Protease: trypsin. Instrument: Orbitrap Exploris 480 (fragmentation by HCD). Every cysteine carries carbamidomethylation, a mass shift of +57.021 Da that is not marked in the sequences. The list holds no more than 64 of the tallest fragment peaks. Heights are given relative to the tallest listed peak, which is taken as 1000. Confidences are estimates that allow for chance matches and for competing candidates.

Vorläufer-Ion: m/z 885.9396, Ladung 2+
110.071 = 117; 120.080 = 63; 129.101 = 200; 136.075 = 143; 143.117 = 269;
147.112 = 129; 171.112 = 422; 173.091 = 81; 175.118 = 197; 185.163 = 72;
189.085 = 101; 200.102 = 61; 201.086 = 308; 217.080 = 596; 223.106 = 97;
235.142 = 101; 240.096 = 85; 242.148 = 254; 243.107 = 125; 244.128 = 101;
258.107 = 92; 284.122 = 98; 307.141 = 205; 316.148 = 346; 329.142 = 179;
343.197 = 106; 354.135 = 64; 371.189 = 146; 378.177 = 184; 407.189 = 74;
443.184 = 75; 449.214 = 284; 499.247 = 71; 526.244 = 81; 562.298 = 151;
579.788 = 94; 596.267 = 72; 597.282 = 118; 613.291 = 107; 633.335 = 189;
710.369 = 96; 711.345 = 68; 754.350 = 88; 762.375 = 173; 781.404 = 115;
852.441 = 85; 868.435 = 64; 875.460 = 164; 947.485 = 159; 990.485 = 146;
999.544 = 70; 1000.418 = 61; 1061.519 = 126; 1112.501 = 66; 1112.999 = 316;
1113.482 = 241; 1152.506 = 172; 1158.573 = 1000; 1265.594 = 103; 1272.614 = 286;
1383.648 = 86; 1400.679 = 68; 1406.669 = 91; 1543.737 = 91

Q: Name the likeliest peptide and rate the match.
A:
- AVAEQNPADIEALAACK	firm

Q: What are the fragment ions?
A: y1+ 147.11, y2+ 307.14, y3+ 378.18, y4+ 449.21, y5+ 562.30, y6+ 633.34, y7+ 762.38, y8+ 875.46, y9+ 990.49, y10+ 1061.52, y11+ 1158.57, y11++ 579.79, y12+ 1272.61, y13+ 1400.68, b2+ 171.11, b3+ 242.15, b4+ 371.19, b5+ 499.25, b6+ 613.29, y1-H2O+ 129.10, y13-NH3+ 1383.65, b6-NH3+ 596.27, a2+ 143.12, a4+ 343.20, int. AE-CO 173.09, int. AE 201.09, int. EQ-H2O 240.10, int. QN 243.11, int. EQ 258.11, int. PAD 284.12, int. AEQ 329.14, int. AEQN 443.18, int. PADIE 526.24, int. PADIEA 597.28

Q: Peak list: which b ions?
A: b2, b3, b4, b5 and b6.